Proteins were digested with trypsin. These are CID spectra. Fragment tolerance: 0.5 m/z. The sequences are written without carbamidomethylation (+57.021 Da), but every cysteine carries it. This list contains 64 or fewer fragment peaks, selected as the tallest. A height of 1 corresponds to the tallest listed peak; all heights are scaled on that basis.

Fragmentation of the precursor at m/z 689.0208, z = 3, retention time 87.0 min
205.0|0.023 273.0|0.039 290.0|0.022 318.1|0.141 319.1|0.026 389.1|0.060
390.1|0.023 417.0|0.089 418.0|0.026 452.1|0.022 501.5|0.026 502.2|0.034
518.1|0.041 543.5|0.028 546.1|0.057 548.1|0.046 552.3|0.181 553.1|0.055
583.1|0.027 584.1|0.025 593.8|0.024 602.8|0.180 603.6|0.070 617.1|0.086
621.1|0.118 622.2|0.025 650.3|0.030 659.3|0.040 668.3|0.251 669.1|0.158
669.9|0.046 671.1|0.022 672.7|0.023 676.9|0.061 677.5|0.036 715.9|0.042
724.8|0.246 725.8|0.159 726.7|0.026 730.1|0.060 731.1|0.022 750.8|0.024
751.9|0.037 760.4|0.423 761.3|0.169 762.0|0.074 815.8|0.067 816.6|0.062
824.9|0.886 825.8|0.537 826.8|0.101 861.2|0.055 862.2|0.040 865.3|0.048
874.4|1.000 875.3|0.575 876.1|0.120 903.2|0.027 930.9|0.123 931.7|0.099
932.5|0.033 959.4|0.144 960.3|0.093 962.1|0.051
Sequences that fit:
* FGIVEALMTTVHSMTATQK 99%
Mass error: +1.1 ppm | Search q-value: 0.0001 | Measured neutral mass: 2064.041 Da
Fragment assignments: 548.1 = y5, 903.2 = y8, 552.3 = y10(2+), 602.8 = y11(2+), 668.3 = y12(2+), 724.8 = y13(2+), 760.4 = y14(2+), 824.9 = y15(2+), 874.4 = y16(2+), 930.9 = y17(2+), 621.1 = y17(3+), 959.4 = y18(2+), 205.0 = b2, 318.1 = b3, 417.0 = b4, 546.1 = b5, 617.1 = b6, 730.1 = b7, 861.2 = b8, 650.3 = b12(2+), 290.0 = a3, 418.0 = b4 iso1, 731.1 = b7 iso1